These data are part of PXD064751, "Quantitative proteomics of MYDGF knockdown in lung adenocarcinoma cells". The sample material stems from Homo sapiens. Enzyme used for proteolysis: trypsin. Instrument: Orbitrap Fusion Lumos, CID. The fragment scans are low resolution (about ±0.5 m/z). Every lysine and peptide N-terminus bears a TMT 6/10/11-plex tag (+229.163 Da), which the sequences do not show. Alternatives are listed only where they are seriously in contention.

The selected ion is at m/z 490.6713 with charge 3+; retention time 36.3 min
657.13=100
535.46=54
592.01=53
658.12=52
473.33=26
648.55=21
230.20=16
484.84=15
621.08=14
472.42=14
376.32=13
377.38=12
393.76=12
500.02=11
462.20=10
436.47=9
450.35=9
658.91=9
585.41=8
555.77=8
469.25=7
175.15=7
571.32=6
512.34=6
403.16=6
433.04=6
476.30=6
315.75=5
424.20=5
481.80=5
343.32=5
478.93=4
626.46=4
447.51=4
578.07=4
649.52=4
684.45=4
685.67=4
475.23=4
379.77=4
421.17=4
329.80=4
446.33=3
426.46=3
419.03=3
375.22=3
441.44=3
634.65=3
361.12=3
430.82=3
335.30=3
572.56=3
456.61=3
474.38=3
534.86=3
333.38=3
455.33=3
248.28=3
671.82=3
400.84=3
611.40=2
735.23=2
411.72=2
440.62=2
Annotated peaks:
| m/z | ion |
|---|---|
| 175.15 | y1 +R |
| 472.42 | y4 +ALL |
| 684.45 | y6 +LV |
| 585.41 | y8^2 +KQ |
| 393.76 | b3^2 +AKQ |
| 450.35 | b4^2 +L |
| 500.02 | b5^2 +V |
| 535.46 | b6^2 +A |
| 592.01 | b7^2 +L |
| 648.55 | b8^2 +L |
| 484.84 | parent-H2O^3 |
Possible sequences:
  AKQLVALLR: firm
Modifications: only the fixed ones
Formula: C62[13C]8H126N16[15N]2O15
Calculated monoisotopic mass: 1468.9859 Da
Matched intensity: 33%
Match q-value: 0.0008
Source protein: Epsin-1 (EPN1, Q9Y6I3)
Organism: Homo sapiens
Measured neutral mass: 1468.992 Da